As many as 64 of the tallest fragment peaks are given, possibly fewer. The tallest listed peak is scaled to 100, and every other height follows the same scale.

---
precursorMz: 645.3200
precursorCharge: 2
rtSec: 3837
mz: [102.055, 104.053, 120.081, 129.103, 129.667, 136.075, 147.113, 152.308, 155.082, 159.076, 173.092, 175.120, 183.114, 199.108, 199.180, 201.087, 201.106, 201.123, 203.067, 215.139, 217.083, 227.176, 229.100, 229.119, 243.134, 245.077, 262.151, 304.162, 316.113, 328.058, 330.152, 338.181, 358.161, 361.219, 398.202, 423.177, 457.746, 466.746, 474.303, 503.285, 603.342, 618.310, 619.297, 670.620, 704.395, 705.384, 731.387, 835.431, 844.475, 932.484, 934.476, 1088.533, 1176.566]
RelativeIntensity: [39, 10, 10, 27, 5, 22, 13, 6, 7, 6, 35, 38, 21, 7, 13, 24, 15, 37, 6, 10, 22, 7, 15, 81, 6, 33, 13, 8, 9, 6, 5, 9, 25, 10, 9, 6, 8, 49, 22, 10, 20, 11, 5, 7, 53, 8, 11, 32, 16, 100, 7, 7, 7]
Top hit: LDQ(+0.98)PMTEIVSR
P(correct): 0.90
Could also be: none in contention
Formula: C54H92N14O20S; Monoisotopic mass: 1288.6333 Da; Protein match: Ubiquitin-like modifier-activating enzyme 1 (UBA1, P22314); Residues: 1011-1021; Taxon: Homo sapiens; Residues the ladder does not order: none
Assigned peaks: y1+ (175.120), y2+ (262.151), y3+ (361.219), y4+ (474.303), y5+ (603.342), y6+ (704.395), y7+ (835.431), y8+ (932.484), y8++ (466.746), y10+ (1176.566), b2+ (229.119), b3+ (358.161), y8-H2O++ (457.746), a2+ (201.123), internal PM-CO (201.106), internal EI-CO (215.139), internal DQ(+0.98)-CO (217.083), internal PM (229.100), internal EI (243.134), internal DQ(+0.98) (245.077), E immonium (102.055), M immonium (104.053)

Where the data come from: This sample is of Homo sapiens origin. This study profiles the proteome of human erythropoiesis using erythroid cells cultured from umbilical cord blood, following protein expression across successive stages of erythroid differentiation with label-free quantification. This dataset is one of four experiments. Each culture day was fractionated into four SCX fractions and injected on a Q Exactive, some fractions more than once. The proteins underwent trypsin digestion. Spectra were acquired by HCD fragmentation.